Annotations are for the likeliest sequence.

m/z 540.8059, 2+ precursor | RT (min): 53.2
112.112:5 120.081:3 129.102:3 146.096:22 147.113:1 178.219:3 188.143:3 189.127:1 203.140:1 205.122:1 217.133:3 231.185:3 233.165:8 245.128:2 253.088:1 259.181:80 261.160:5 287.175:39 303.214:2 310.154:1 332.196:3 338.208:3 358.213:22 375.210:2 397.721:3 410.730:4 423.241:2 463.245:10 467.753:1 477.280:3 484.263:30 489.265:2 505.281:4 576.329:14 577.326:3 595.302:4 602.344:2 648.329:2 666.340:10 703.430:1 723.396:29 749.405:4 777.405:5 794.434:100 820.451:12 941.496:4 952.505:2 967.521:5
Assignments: no ion series assigned
Sequence: no confident match
Measured neutral mass: 1079.597 Da

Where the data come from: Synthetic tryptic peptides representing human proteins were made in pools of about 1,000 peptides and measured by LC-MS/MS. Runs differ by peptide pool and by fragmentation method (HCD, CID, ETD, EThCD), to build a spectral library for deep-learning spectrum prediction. Sample conditions: run type: standard; material: synthetic tryptic peptide pool. Instrument and fragmentation method: Orbitrap Fusion ETD, HCD. These are synthetic peptides, not a digest.